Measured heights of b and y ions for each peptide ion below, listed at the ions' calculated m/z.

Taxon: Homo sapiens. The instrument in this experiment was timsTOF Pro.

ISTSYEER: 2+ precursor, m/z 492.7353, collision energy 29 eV
304.162,"86" "y2"
433.204,"56" "y3"
596.267,"47" "y4"
683.299,"47" "y5"
784.347,"100" "y6"
871.379,"55" "y7"

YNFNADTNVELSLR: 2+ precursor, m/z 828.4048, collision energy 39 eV
278.114,"100" "b2"
375.235,"21" "y3"
425.182,"33" "b3"
488.319,"18" "y4"
539.225,"24" "b4"
610.262,"45" "b5"
617.362,"43" "y5"
716.430,"47" "y6"
725.289,"22" "b6"
826.337,"21" "b7"
830.473,"26" "y7"
931.521,"71" "y8"
1039.448,"34" "b9"
1046.548,"34" "y9"
1117.585,"25" "y10"
1231.628,"53" "y11"
1281.575,"44" "b11"
1378.696,"23" "y12"

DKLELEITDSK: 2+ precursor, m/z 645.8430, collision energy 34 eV
244.129,"59" "b2"
349.172,"63" "y3"
357.213,"100" "b3"
450.219,"68" "y4"
563.304,"94" "y5"
599.340,"64" "b5"
692.346,"95" "y6"
728.383,"71" "b6"
805.430,"26" "y7"
841.467,"44" "b7"
934.473,"67" "y8"
942.514,"70" "b8"
1047.557,"68" "y9"
1057.541,"7" "b9"
1144.573,"32" "b10"

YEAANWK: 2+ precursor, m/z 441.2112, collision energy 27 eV
293.113,"11" "b2"
333.192,"17" "y2"
364.150,"18" "b3"
435.187,"15" "b4"
447.235,"22" "y3"
518.272,"23" "y4"
589.309,"18" "y5"
718.352,"100" "y6"

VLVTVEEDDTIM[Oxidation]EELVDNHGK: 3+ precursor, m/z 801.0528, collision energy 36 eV
312.228,"41" "b3"
335.169,"23" "y6^2"
341.193,"27" "y3"
413.276,"51" "b4"
455.236,"47" "y4"
456.233,"28" "y8^2"
512.344,"30" "b5"
570.263,"65" "y5"
650.814,"41" "y11^2"
669.331,"61" "y6"
701.338,"31" "y12^2"
770.429,"34" "b7"
782.416,"30" "y7"
816.365,"64" "y14^2"
880.886,"38" "y15^2"
911.458,"26" "y8"
945.407,"36" "y16^2"
994.941,"38" "y17^2"
1000.483,"9" "b9"
1040.501,"23" "y9"
1045.465,"77" "y18^2"
1094.999,"100" "y19^2"
1101.531,"9" "b10"
1151.541,"28" "y20^2"
1187.536,"31" "y10"
1401.668,"17" "y12"
1516.695,"23" "y13"

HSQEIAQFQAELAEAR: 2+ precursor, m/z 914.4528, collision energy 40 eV
482.199,"100" "b4"
559.320,"41" "y5"
595.283,"79" "b5"
666.321,"83" "b6"
688.362,"83" "y6"
759.400,"66" "y7"
794.379,"54" "b7"
1162.585,"34" "y10"
1233.622,"54" "y11"

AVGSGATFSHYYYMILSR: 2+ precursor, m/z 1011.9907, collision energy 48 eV
262.151,"68" "y2"
372.188,"64" "b5"
375.235,"100" "y3"
488.319,"43" "y4"
619.360,"71" "y5"
691.341,"67" "b8"
778.373,"79" "b9"
782.423,"78" "y6"
915.432,"50" "b10"
1078.495,"9" "b11"
1108.550,"43" "y8"
1245.609,"67" "y9"
1332.641,"31" "y10"

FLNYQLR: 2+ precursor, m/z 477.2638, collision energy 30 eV
375.203,"40" "b3"
416.262,"58" "y3"
579.325,"56" "y4"
693.368,"100" "y5"
806.452,"57" "y6"

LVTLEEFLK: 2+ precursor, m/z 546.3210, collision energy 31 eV
260.197,"78" "y2"
407.265,"23" "y3"
427.292,"4" "b4"
536.308,"37" "y4"
665.350,"46" "y5"
778.435,"28" "y6"
879.482,"100" "y7"
978.551,"44" "y8"

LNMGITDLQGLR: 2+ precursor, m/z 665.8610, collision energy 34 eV
228.134,"33" "b2"
345.224,"40" "y3"
359.175,"18" "b3"
416.196,"11" "b4"
473.283,"29" "y4"
529.280,"51" "b5"
586.367,"100" "y5"
630.328,"34" "b6"
701.394,"51" "y6"
802.442,"88" "y7"
858.439,"13" "b8"
915.526,"32" "y8"
972.547,"90" "y9"
986.498,"13" "b9"
1103.588,"25" "y10"
1217.631,"24" "y11"

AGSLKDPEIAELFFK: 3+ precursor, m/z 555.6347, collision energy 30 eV
294.181,"87" "y2"
377.710,"7" "y6^2"
456.245,"79" "b9^2"
457.277,"95" "b5"
572.304,"52" "b6"
669.357,"62" "b7"
754.413,"59" "y6"
798.399,"25" "b8"
867.497,"44" "y7"
911.483,"100" "b9"
996.540,"65" "y8"
1111.563,"40" "b11"